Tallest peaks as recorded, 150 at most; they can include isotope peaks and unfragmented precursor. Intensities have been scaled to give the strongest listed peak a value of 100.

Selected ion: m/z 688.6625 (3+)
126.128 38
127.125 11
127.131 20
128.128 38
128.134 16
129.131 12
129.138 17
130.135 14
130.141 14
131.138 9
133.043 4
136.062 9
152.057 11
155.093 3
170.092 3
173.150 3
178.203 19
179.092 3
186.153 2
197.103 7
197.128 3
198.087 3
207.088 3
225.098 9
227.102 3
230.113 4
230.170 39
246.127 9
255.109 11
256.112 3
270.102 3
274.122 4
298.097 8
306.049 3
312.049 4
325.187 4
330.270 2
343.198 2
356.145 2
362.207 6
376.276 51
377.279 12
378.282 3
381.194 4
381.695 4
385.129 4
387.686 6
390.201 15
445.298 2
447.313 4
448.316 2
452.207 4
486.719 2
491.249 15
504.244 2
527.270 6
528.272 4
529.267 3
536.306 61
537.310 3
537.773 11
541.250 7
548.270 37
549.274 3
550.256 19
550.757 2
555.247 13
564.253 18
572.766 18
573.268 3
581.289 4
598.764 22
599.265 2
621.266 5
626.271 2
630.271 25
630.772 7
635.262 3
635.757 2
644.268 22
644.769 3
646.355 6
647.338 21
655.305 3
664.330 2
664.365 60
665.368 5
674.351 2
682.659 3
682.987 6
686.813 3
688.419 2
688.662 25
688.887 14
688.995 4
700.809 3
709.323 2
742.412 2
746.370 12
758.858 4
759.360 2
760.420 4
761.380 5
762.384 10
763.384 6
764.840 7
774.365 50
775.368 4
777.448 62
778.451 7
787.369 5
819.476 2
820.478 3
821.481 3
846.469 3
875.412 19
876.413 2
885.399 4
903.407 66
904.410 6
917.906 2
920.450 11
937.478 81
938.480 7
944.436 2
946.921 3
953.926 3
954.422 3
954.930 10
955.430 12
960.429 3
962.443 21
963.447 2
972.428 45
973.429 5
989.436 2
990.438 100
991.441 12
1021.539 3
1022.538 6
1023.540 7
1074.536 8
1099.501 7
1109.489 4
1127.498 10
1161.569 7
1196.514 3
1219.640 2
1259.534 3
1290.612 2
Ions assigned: 990.438 [b7], 937.478 [y5], 903.407 [b6], 777.448 [y4], 536.306 [y2], 664.365 [y3], 376.276 [y1], 774.365 [b5], 972.428 [b7-H2O], 230.170 [tag ion], 126.128 [reporter ion], 128.128 [reporter ion], 548.270 [b3], 688.662 [parent 3+], 644.268 [b9 2+], 962.443 [a7], 647.338 [y3-NH3], 127.131 [reporter ion], 875.412 [a6], 564.253 [b8 2+], 129.138 [reporter ion], 128.134 [reporter ion], 390.201 [b1], 491.249 [b2], 130.141 [reporter ion], 130.135 [reporter ion], 555.247 [b8-H2O 2+], 377.279 [y1 isotope], 129.131 [reporter ion], 991.441 [b7 isotope], 746.370 [a5], 127.125 [reporter ion], 920.450 [y5-NH3], 537.773 [y6 2+], 1127.498 [b8], 131.138 [reporter ion], 225.098 [internal SH], 246.127 [internal C[Carbamidomethyl]L-CO], 298.097 [internal HC[Carbamidomethyl]], 1074.536 [y6], 1161.569 [y7], 1099.501 [a8], 938.480 [y5 isotope], 197.103 [internal SH-CO], 764.840 [b11 2+], 778.451 [y4 isotope], 904.410 [b6 isotope], 682.987 [parent-NH3 3+], 362.207 [a1], 646.355 [y3-H2O], 787.369 [y11 2+], 665.368 [y3 isotope], 973.429 [b7-H2O isotope], 385.129 [internal SHC[Carbamidomethyl]], 885.399 [b6-H2O], 688.995 [parent 3+ isotope], 274.122 [internal C[Carbamidomethyl]L], 760.420 [y4-NH3], 1109.489 [b8-H2O], 758.858 [y10 2+], 581.289 [y7 2+], 775.368 [b5 isotope], 133.043 [imm(C(cam))], 700.809 [b10 2+], 549.274 [b3 isotope], 207.088 [internal SH-H2O], 635.262 [b9-H2O 2+], 644.769 [b9 2+ isotope], 682.659 [parent-H2O 3+], 378.282 [y1 2nd isotope], 227.102 [internal PE], 270.102 [internal HC[Carbamidomethyl]-CO], 537.310 [y2 isotope], 356.145 [internal PEE], 963.447 [a7 isotope], 876.413 [a6 isotope], 1290.612 [y8], 759.360 [y10 2+ isotope]
Best candidate: [TMT6plex]-C[Carbamidomethyl]TGPEESHC[Carbamidomethyl]LQC[Carbamidomethyl]K[TMT6plex] - 0.99
PTMs: a TMT 6/10/11-plex tag on the N-terminus, carbamidomethylation on C1, carbamidomethylation on C9, carbamidomethylation on C12 and a TMT 6/10/11-plex tag on K13 | Molecular formula: C78[13C]8H140N22[15N]2O28S3 | Calculated mass: 2062.9640 Da | Mass error: +0.8 ppm | Cleavages seen: 11 of 12 | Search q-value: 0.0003 | Species: Mus musculus | Measured neutral mass: 2062.966 Da

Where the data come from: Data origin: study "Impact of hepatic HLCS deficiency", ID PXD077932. Organism of origin: Mus musculus. Conditions of this sample: run type: fraction series; material: liver; genotype: Hlcs floxed; time: 24 h fasted; tmt mix: eGFP-injected control and iCre-injected Hlcs liver knockout; fraction: 18. Peptides were produced with trypsin as the protease. Spectra from Orbitrap Fusion Lumos, fragmentation method HCD.